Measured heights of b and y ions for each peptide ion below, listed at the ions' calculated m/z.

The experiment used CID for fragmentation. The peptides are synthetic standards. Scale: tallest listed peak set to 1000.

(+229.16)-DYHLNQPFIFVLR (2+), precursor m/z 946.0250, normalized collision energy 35
288.203;20 = y2|345.197;450 = b1|387.271;30 = y3|446.276;20 = y7++|500.756;140 = b6++
508.260;320 = b2|534.340;160 = y4|549.282;60 = b7++|622.817;240 = b8++|623.869;30 = y10++
645.319;650 = b3|647.424;60 = y5|679.359;220 = b9++|692.398;50 = y11++|752.893;220 = b10++
758.403;430 = b4|773.930;160 = y12++|794.492;70 = y6|802.427;140 = b11++|858.969;80 = b12++
872.446;380 = b5|891.545;950 = y7|1000.505;560 = b6|1019.604;360 = y8|1097.558;40 = b7
1133.647;1000 = y9|1244.626;80 = b8|1246.731;740 = y10|1357.710;120 = b9|1383.790;440 = y11
1504.779;50 = b10|1546.853;420 = y12|1603.847;70 = b11|1716.931;130 = b12

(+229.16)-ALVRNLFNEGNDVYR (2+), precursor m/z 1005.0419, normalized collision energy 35
301.207;50 = b1|338.182;30 = y2|414.291;140 = b2|437.251;660 = y3|513.360;140 = b3
552.278;70 = y4|579.353;40 = b8++|643.875;110 = b9++|666.321;20 = y5|669.461;100 = b4
670.815;30 = y11++|672.385;30 = b10++|723.342;610 = y6|729.407;60 = b11++|748.866;50 = y12++
783.504;130 = b5|786.920;1000 = b12++|798.400;60 = y13++|836.454;350 = b13++|852.385;100 = y7
854.942;50 = y14++|896.588;120 = b6|917.986;430 = b14++|966.428;320 = y8|1043.656;100 = b7
1113.496;100 = y9|1157.699;130 = b8|1226.580;110 = y10|1286.742;520 = b9|1340.623;230 = y11
1343.763;60 = b10|1457.806;60 = b11|1572.833;920 = b12|1671.902;60 = b13|1834.965;240 = b14

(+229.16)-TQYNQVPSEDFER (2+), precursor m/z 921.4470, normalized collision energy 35
304.162;10 = y2|331.218;70 = b1|451.230;480 = y3|459.276;130 = b2|566.257;180 = y4
622.340;120 = b3|695.299;20 = y5|736.383;170 = b4|782.332;40 = y6|864.441;640 = b5
879.384;1000 = y7|963.510;990 = b6|978.453;180 = y8|1060.562;10 = b7|1106.511;80 = y9
1147.594;30 = b8|1220.554;170 = y10|1276.637;130 = b9|1383.618;160 = y11|1391.664;420 = b10
1511.676;90 = y12|1538.732;20 = b11|1667.775;160 = b12

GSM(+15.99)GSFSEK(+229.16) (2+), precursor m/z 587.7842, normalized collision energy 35
292.096;60 = b3|349.118;70 = b4|376.276;1000 = y1|436.150;250 = b5|505.318;590 = y2
515.757;450 = y7++|559.273;110 = y8++|583.218;40 = b6|592.350;120 = y3|670.250;80 = b7
739.419;830 = y4|799.293;210 = b8|826.451;190 = y5|883.472;430 = y6

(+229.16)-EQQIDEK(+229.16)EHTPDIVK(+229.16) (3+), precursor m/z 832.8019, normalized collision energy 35
359.213;40 = b1|376.276;170 = y1|475.344;60 = y2|487.271;70 = b2|588.428;340 = y3
615.330;70 = b3|665.374;90 = b7++|703.455;50 = y4|728.414;50 = b4|729.896;170 = b8++
762.961;150 = y9++|798.425;310 = b9++|800.508;1000 = y5|843.441;310 = b5|848.949;180 = b10++
884.996;50 = y11++|897.475;30 = b11++|901.556;100 = y6|941.538;20 = y12++|954.989;340 = b12++
972.484;80 = b6|1005.567;20 = y13++|1011.531;50 = b13++|1038.615;90 = y7|1061.065;70 = b14++
1069.597;30 = y14++|1167.657;20 = y8|1329.741;10 = b7|1458.784;30 = b8

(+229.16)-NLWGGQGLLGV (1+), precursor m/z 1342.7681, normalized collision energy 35
457.297;100 = b2|643.377;200 = y7|700.399;130 = y8|757.419;90 = b5|885.478;290 = b6
886.478;50 = y9|942.500;300 = b7|999.562;20 = y10|1055.583;800 = b8|1168.668;1000 = b9
1225.689;330 = b10

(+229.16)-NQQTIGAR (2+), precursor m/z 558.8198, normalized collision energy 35
175.119;459 = y1|246.156;54 = y2|259.158;27 = y5++|303.178;216 = y3|323.188;54 = y6++
344.213;514 = b1|387.217;54 = y7++|416.262;324 = y4|472.272;459 = b2|517.309;351 = y5
600.330;541 = b3|645.368;378 = y6|701.378;892 = b4|773.426;514 = y7|814.462;1000 = b5
871.484;703 = b6|942.521;973 = b7

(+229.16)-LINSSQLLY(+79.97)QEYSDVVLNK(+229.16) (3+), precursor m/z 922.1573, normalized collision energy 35
343.254;58 = b1|376.276;500 = y1|401.273;38 = y5++|456.338;77 = b2|458.787;19 = y6++
490.319;769 = y2|570.381;38 = b3|583.835;38 = y8++|603.403;1000 = y3|648.356;38 = y9++
657.413;58 = b4|702.471;712 = y4|712.385;58 = y10++|744.445;77 = b5|801.540;250 = y5
833.900;115 = y11++|872.504;481 = b6|890.442;808 = y12++|985.588;308 = b7|1003.599;173 = y7
1011.013;58 = y14++|1054.529;38 = y15++|1098.045;77 = y16++|1098.672;577 = b8|1155.067;19 = y17++
1166.662;77 = y8|1211.609;38 = y18++|1295.704;38 = y9|1341.702;462 = b9|1423.763;19 = y10
1469.760;135 = b10|1598.803;77 = b11|1761.866;38 = b12

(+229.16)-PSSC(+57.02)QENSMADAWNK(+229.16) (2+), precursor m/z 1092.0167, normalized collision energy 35
376.276;90 = y1|414.255;30 = b2|490.319;150 = y2|501.287;40 = b3|633.311;40 = y9++
661.318;60 = b4|676.398;140 = y3|747.435;1000 = y4|761.862;30 = y11++|789.376;110 = b5
862.462;140 = y5|918.419;210 = b6|933.499;140 = y6|1032.462;160 = b7|1064.540;90 = y7
1119.494;90 = b8|1151.572;120 = y8|1250.534;130 = b9|1265.615;150 = y9|1321.571;120 = b10
1394.657;60 = y10|1436.598;930 = b11|1507.635;140 = b12|1522.716;30 = y11|1682.746;30 = y12
1693.715;90 = b13|1769.778;30 = y13|1807.758;80 = b14|1856.810;20 = y14

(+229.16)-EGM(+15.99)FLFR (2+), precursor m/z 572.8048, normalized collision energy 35
175.119;375 = y1|322.187;100 = y2|359.213;475 = b1|416.234;125 = b2|435.271;75 = y3
563.270;1000 = b3|582.340;125 = y4|710.338;650 = b4|729.375;25 = y5|786.397;350 = y6
823.422;825 = b5|970.491;600 = b6